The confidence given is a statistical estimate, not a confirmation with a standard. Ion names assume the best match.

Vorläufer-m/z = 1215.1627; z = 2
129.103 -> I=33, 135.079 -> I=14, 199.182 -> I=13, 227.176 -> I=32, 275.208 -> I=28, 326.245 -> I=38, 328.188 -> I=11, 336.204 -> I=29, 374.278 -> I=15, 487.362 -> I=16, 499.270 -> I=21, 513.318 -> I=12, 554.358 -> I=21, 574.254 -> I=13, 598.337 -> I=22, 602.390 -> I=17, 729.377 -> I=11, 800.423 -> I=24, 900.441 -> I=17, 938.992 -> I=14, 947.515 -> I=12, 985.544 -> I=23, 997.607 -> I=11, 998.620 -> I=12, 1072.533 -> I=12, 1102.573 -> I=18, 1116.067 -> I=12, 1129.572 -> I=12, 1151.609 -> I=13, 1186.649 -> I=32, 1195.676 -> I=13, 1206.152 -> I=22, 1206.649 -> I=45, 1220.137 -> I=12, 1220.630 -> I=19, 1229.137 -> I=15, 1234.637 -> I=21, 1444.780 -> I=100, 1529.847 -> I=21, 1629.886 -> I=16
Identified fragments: 1444.78: y13, 1206.65: precursor-NH3++, 326.25: b3, 129.10: y1-H2O, 227.18: b2, 275.21: y2, 800.42: b7, 985.54: b9, 1206.15: precursor-H2O++, 598.34: b11++, 554.36: b5, 1234.64: y11, 602.39: y5, 1629.89: y15, 487.36: y4, 374.28: y3, 1195.68: b11, 199.18: a2, 947.52: y8, 328.19: internal VLD
Candidate peptides:
1. LIVLDMDGKPIGMVTEDDIVKK [99%]
Molecular formula: C107H185N25O34S2; Calculated monoisotopic mass: 2428.2957 Da; Intensity explained: 62%; Backbone bonds with an ion: 11 of 21; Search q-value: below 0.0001; Protein: CBS domain-containing protein (MMP1016, Q6LYH5); Residues: 159-180; Measured neutral mass: 2428.311 Da; Residues whose order the peaks leave open: L4-D5, M6-D7, G8-K9, P10-I11, G12-V14, T15-D17
Apparently also in the isolation window: VVHYVMGNPSAEFPVQVQLVSK (2+), giving 336.20: b3, 499.27: b4, 729.38: b6, 900.44: b8, 997.61: y9

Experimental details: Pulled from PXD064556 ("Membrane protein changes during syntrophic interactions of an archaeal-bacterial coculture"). The study covers Nitratidesulfovibrio vulgaris str. Hildenborough and Methanococcus maripaludis S2. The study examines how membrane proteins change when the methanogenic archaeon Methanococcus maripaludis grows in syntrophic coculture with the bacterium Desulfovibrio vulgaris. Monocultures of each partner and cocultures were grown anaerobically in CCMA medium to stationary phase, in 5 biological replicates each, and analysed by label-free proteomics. Conditions of this sample: material: whole cells; medium: CCMA medium, anaerobic, 37 °C; time: stationary phase. The digestion used trypsin. Tandem mass spectra were obtained on Orbitrap Exploris 480 by means of HCD fragmentation.